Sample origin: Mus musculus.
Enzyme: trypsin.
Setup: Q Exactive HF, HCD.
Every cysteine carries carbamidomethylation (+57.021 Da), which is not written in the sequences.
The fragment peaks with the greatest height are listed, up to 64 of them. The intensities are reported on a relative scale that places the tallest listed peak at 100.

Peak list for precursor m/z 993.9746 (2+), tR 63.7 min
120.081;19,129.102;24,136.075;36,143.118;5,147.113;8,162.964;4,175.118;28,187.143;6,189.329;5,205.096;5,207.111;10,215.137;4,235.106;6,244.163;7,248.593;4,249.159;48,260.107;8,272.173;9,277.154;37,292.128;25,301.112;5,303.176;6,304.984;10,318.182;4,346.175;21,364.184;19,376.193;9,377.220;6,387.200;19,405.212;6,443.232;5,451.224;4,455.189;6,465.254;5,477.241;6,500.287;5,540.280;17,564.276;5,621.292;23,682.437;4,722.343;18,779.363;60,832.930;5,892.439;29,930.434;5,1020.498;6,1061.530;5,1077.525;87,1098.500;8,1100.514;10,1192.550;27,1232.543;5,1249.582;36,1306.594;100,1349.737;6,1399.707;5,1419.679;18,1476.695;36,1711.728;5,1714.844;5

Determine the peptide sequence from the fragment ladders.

Precursor (2+) at m/z 993.9746: neutral mass 1985.935 Da.

The y series goes from the C-terminus, and its starting value is water plus a proton (19.018):
y1 175.118: +156.100 = R
y3 376.193: +201.075 = a gap that fits N + S (order open)
y4 477.241: +101.048 = T
y5 564.276: +87.035 = S
y6 621.292: +57.016 = G
y7 722.343: +101.051 = T
y8 779.363: +57.020 = G
y9 892.439: +113.076 = L/I
y10 1020.498: +128.059 = Q
y11 1077.525: +57.027 = G
y12 1192.550: +115.025 = perhaps D
y13 1249.582: +57.032 = G
y14 1306.594: +57.012 = G
y15 1419.679: +113.085 = L/I
y16 1476.695: +57.016 = G
Step from the final y ion to the whole peptide (MH+): 510.25 = a gap that this step does not resolve

b ladder as read from the N-terminus, with a proton (1.007) as the base:
b2 277.154: +276.147 = a gap that fits L/I + Y (order open)
b3 364.184: +87.030 = S

Joining the ladders at b 364.184 and y 1476.695: 147.07 = F

So far the sequence reads [276.147 Da]SFGLGG[115.025 Da]GQLGTGST[201.075 Da]R, with masses in place of the unread parts. Each L may be isoleucine.

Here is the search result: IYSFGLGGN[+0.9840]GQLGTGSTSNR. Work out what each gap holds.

276.147: IY, 276.147 by calculation
115.025: N[+0.9840], 115.027 by calculation
201.075: SN, 201.075 by calculation
Total: 1985.944 Da calculated, 1985.935 Da from the precursor.

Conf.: almost certain
Explained peaks: 175.118 y1; 376.193 y3; 477.241 y4; 564.276 y5; 621.292 y6; 722.343 y7; 779.363 y8; 892.439 y9; 1020.498 y10; 1077.525 y11; 1192.550 y12; 1249.582 y13; 1306.594 y14; 1419.679 y15; 1476.695 y16; 277.154 b2; 364.184 b3; 1232.543 y13-NH3; 346.175 b3-H2O; 249.159 a2; 205.096 int FG; 207.111 int SF-CO; 235.106 int SF; 292.128 int SFG; 301.112 int N[+0.9840]GQ; 318.182 int FGL; 405.212 int SFGL; 455.189 int YSFG; 120.081 imm F; 136.075 imm Y